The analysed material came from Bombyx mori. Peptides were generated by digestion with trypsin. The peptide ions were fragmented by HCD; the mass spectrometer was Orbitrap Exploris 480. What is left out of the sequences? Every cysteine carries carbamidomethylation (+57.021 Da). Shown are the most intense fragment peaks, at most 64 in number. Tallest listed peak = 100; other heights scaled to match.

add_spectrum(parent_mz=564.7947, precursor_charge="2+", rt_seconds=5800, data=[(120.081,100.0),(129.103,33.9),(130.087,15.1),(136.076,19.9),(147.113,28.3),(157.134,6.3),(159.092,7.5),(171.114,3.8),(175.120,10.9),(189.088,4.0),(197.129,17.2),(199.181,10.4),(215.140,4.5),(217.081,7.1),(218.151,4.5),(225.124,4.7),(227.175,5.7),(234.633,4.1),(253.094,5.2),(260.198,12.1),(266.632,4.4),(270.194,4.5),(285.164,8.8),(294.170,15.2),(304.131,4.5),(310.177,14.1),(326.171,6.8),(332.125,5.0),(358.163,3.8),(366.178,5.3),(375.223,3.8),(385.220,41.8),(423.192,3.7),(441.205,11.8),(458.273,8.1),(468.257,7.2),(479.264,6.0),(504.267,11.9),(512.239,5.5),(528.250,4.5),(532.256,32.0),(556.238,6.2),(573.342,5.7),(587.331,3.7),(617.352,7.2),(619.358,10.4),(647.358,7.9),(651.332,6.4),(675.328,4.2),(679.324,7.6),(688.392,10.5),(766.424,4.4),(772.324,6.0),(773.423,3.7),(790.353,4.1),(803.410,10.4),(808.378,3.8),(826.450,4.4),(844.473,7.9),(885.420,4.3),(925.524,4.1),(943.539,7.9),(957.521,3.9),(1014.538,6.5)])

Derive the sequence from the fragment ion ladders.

Since the precursor at m/z 564.7947 has charge 2+, its neutral mass is 1127.575 Da.

Here is the y series, read from the C-terminus and starting from water plus a proton (19.018):
y1 147.113: +128.095 = K
y2 260.198: +113.085 = L/I
y3 375.223: +115.025 = D
y4 504.267: +129.044 = E
y5 617.352: +113.085 = L/I
y6 688.392: +71.040 = A
y7 803.410: +115.018 = D
From the final y ion to the full peptide (MH+): 325.17 = a gap (residues unknown)

In the b series, reading runs from the N-terminus and begins at a proton (1.007):
b? 225.124: +224.117 = a gap (residues unknown)
b? 326.171: +101.047 = T
b? 441.205: +115.034 = D
b? 512.239: +71.034 = A

Sequence with mass gaps: <gap 224.117>TDALEDLK. L stands for leucine or isoleucine, which have the same mass.

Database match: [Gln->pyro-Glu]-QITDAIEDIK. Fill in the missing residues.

224.117 Da is [Gln->pyro-Glu]-QI, whose residues add up to 224.116.
Whole peptide: calculated 1127.571 Da, measured 1127.575.

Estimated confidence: firm
Peak labels: [(147.113, "y1"), (260.198, "y2"), (375.223, "y3"), (504.267, "y4"), (617.352, "y5"), (688.392, "y6"), (803.410, "y7"), (225.124, "b2"), (326.171, "b3"), (441.205, "b4"), (512.239, "b5"), (129.103, "y1-H2O"), (130.087, "y1-NH3"), (423.192, "b4-H2O"), (197.129, "a2"), (358.163, "internal IED")]